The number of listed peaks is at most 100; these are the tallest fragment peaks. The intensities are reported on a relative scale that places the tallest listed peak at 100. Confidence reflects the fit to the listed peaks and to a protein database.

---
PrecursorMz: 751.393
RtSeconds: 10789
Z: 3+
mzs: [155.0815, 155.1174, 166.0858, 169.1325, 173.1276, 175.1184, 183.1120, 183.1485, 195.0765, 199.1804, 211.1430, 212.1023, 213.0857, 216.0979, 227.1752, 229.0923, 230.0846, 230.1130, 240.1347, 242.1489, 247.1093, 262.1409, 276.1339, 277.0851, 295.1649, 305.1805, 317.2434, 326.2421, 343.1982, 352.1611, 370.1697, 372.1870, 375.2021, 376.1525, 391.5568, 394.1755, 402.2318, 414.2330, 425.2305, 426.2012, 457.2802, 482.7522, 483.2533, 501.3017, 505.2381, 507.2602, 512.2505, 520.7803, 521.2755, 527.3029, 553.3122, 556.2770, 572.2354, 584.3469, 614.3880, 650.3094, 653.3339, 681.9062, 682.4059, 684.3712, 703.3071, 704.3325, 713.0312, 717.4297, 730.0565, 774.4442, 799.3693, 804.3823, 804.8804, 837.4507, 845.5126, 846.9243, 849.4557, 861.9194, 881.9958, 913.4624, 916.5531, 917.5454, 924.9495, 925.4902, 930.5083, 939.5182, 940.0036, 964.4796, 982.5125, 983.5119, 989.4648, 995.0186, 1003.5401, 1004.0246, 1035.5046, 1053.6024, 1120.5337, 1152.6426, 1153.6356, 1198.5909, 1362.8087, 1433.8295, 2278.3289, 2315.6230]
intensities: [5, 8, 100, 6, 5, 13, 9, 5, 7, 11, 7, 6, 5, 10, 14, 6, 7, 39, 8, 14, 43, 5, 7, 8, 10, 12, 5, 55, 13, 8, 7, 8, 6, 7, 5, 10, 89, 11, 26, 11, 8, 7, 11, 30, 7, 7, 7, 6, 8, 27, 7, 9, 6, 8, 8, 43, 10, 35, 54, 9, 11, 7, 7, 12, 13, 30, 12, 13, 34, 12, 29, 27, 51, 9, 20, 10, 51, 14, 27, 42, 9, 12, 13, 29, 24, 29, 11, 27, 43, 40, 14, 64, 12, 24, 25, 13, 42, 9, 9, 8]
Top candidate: VM(+15.99)ENSQNAPLVHATLETLLR
Reliability: confident
Other candidates: n/a
Molecular formula: C96H162N28O32S
Intensity explained: 30%
Cleavages seen: 10 of 19
Organism: Homo sapiens
Measured neutral mass: 2251.157 Da
Stretches of unproven order: V1-M2, S5-Q6, P9-V11, T14-L19
Annotated peaks: 175.1184 (y1); 183.1120 (b2-64); 247.1093 (b2); 376.1525 (b3); 527.3029 (y9(2+)); 681.9062 (y12(2+)); 682.4059 (y12(2+) iso1); 704.3325 (b13(2+)); 717.4297 (y13(2+)); 730.0565 (p-64(3+)); 774.4442 (y14(2+)); 845.5126 (y7); 881.9958 (y16(2+)); 916.5531 (y8); 930.5083 (y17-17(2+)); 995.0186 (y18-17(2+)); 1003.5401 (y18(2+)); 1053.6024 (y9); 1362.8087 (y12); 1433.8295 (y13)

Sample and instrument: Origin (species): Homo sapiens. Sample details: strain: K562; treatment: none (nuclear proteome); extract: nuclear extract, FASP digest; method: label-free, SAX fractionation; fraction: SAX pH 6. Acquired with HCD fragmentation.